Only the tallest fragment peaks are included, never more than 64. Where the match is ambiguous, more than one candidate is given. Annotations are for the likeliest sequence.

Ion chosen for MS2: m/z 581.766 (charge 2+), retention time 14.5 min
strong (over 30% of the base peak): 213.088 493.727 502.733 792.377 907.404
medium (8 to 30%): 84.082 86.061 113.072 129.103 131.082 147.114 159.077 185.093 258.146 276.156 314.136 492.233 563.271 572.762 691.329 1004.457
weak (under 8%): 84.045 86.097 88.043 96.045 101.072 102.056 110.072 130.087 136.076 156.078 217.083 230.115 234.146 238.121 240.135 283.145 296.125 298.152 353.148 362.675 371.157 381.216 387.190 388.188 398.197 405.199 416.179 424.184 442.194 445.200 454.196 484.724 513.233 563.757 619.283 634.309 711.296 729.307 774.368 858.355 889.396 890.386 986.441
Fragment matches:
mz,ion
147.114,y1 +K
276.156,y2 +E
405.199,y3 +E
492.233,y4 +S
563.271,y5 +A
634.309,y6 +A
691.329,y7 +G
792.377,y8 +T
907.404,y9 +D
1004.457,y10 +P
502.733,y10++
159.077,b2 +GT
371.157,b4 +PD
129.103,y1-H2O
130.087,y1-NH3
258.146,y2-H2O
387.190,y3-H2O
774.368,y8-H2O
889.396,y9-H2O
890.386,y9-NH3
445.200,y9-H2O++
986.441,y10-H2O
493.727,y10-H2O++
238.121,b3-H2O
353.148,b4-H2O
131.082,a2
572.762,precursor-H2O++
185.093,PD-CO internal
213.088,PD internal
217.083,DT internal
230.115,TGA internal
296.125,TPD-H2O internal
314.136,TPD internal
442.194,PDTGA internal
513.233,PDTGAA internal
84.045,immonium E-H2O
84.082,immonium K-NH3
102.056,immonium E
Interpretation: GTPDTGAASEEK [99%]
Molecular formula: C46H75N13O22
Calculated mass: 1161.5150 Da
Explained intensity: 88%
Cleavages seen: 10 of 11
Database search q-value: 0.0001
Source protein: Eukaryotic translation initiation factor 5B (Eif5b, Q05D44)
Position in protein: 286-297
Stretches of unproven order: G1-T2

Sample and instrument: The sample under study is from Mus musculus. Proximity labelling study identifying proteins near mitofusin 2: biotinylated proteins from mouse B16F10 melanoma cells stably expressing TurboID-MFN2 were enriched on streptavidin beads and analysed by proteomics. Conditions of this sample: strain: B16F10; material: cells; genotype: stable expression of TurboID-MFN2; extract: streptavidin pull-down of biotinylated proteins. Digest: trypsin. The mass spectrometer used was Q Exactive, with HCD as the fragmentation method.